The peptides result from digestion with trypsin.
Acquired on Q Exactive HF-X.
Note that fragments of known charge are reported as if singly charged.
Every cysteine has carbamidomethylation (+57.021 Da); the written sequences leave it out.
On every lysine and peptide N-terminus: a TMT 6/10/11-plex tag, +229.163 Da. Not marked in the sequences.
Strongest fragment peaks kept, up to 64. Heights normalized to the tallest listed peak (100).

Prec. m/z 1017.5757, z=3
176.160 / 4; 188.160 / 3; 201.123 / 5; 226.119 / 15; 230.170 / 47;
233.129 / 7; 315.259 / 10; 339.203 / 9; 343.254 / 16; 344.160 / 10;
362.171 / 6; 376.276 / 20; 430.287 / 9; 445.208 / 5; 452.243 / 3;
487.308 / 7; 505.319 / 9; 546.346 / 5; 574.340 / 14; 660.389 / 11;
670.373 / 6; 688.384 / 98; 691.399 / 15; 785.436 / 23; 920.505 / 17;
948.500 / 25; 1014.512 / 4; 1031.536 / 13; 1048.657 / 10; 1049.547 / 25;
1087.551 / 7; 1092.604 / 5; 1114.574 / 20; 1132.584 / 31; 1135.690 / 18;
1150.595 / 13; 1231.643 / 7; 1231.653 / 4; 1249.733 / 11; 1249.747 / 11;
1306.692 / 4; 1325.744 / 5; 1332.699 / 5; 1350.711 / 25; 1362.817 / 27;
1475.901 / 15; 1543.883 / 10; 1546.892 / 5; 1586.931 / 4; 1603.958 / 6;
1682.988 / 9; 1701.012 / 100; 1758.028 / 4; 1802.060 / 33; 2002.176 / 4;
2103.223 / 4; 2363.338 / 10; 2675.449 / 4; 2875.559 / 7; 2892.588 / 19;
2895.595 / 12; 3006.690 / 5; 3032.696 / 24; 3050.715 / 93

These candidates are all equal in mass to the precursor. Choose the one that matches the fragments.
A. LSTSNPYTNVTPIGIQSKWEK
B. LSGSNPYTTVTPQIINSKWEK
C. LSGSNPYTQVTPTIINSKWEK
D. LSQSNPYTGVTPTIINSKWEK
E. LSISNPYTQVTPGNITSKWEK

Answer: B

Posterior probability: 0.99
Assignments:
1701.01,y10
688.38,b5
3050.72,precursor
230.17,cleaved tag
1802.06,y11
1132.58,b9-H2O
1362.82,y7
1350.71,b11
1049.55,b8
948.50,b7
785.44,b6
376.28,y1
1135.69,y5
920.51,a7
343.25,b1
226.12,internal PQ
691.40,y3
1475.90,y8
574.34,b4
1150.60,b9
1031.54,b8-H2O
660.39,a5
1249.73,y6
1048.66,y4
344.16,internal PYT-H2O
315.26,a1
2363.34,y16
339.20,internal PQI
1682.99,y10-H2O
430.29,b2
505.32,y2
487.31,b3
670.37,b5-H2O
1603.96,y9
362.17,internal PYT
201.12,internal TV
546.35,a4
1332.70,b11-H2O
2103.22,y14
1231.65,b10-H2O
1586.93,y9-NH3
2002.18,y13
2675.45,b20